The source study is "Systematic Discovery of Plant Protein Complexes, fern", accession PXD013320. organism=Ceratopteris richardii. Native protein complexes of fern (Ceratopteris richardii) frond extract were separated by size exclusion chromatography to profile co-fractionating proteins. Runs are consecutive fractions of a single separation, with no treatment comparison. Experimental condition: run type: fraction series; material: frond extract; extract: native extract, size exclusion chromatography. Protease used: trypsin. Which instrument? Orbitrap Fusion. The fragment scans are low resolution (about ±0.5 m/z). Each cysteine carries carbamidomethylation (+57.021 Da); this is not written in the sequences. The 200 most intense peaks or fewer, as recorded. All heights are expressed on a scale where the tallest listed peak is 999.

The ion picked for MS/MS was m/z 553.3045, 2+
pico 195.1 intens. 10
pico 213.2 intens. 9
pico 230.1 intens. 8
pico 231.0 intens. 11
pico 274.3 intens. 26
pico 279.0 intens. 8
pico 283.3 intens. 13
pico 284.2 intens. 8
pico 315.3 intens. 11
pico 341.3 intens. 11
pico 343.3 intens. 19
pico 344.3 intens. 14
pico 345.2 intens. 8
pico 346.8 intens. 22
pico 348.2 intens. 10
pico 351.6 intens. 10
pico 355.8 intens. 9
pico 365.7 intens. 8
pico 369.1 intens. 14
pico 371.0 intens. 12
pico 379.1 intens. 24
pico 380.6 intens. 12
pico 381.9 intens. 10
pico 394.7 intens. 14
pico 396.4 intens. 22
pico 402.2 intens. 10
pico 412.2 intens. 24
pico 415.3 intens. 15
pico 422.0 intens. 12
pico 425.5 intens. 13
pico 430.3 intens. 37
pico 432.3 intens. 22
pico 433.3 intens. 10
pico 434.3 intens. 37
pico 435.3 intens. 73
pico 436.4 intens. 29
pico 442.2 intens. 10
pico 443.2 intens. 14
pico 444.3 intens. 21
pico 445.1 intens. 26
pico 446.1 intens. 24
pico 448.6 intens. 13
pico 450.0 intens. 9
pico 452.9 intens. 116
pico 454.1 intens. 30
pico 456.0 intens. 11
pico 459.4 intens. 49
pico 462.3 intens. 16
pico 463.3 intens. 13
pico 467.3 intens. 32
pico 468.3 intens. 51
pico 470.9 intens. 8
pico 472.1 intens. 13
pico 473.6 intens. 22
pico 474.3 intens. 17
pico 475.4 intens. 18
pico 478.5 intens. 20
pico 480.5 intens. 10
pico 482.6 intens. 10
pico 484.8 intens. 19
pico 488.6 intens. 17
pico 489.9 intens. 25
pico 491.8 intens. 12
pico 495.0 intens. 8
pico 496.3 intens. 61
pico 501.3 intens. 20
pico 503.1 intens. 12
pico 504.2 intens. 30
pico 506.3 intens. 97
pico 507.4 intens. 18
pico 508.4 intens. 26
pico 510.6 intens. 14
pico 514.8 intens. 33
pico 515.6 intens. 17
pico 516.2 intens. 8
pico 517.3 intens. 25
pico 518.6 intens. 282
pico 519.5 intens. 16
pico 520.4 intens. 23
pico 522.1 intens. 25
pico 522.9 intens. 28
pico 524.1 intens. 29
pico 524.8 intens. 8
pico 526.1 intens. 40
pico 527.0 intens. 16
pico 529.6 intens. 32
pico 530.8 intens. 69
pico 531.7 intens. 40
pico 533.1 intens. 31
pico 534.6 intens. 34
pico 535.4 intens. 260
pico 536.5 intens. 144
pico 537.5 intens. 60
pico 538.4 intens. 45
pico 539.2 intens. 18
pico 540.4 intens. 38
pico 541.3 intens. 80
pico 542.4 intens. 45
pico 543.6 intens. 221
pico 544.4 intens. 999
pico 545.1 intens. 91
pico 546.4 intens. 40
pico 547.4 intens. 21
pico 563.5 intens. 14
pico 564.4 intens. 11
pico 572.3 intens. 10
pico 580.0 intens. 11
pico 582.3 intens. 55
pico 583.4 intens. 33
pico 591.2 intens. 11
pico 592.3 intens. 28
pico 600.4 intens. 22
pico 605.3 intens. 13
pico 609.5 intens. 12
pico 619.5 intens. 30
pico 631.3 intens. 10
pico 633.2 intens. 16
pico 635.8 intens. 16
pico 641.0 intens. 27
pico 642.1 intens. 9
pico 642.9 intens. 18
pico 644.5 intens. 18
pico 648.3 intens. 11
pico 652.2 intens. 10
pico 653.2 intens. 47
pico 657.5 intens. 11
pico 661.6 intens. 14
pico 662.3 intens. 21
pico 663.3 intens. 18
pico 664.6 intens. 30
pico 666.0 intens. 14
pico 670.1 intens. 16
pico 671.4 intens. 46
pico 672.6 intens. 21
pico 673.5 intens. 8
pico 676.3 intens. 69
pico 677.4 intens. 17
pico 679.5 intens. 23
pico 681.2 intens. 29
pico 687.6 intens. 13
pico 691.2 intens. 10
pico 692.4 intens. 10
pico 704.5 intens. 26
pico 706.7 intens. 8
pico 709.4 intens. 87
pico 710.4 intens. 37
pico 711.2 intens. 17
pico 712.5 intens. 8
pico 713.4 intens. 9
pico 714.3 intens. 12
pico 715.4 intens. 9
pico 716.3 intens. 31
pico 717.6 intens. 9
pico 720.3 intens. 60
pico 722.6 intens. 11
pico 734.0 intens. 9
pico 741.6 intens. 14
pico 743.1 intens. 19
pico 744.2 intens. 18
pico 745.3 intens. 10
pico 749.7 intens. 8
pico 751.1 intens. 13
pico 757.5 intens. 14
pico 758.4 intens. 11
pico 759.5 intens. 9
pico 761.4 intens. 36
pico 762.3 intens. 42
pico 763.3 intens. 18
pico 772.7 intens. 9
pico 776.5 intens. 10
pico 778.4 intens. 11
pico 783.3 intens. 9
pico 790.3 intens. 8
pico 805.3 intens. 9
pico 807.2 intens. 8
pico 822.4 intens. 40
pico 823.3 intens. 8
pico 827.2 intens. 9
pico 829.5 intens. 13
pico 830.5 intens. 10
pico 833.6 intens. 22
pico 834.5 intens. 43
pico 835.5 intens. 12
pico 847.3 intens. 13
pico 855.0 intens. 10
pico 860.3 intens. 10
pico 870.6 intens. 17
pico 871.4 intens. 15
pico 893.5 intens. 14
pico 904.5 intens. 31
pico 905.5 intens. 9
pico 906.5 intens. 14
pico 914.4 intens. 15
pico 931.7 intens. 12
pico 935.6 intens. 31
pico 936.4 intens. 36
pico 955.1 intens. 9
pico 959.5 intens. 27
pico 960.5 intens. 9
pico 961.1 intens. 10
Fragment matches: 435.3 y_3 +PYR | 506.3 y_4 +A | 676.3 y_6 +GI | 834.5 y_8 +GT | 600.4 b_7 | 671.4 b_8 +A | 412.2 b_5-H2O | 582.3 b_7-H2O | 544.4 parent-H2O^2+ | 545.1 parent-NH3^2+ | 436.4 y_3 isotope | 507.4 y_4 isotope | 672.6 b_8 isotope | 677.4 y_6 isotope | 835.5 y_8 isotope
Hits:
1. VATGTGIAPYR: 99%
Mods: none
Bonds covered: 4 of 10
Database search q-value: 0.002
Measured neutral mass: 1104.594 Da
Specificity: one end was not made by the enzyme
Stretches of unproven order: V1-T3, G4-T5, G6-I7, P9-R11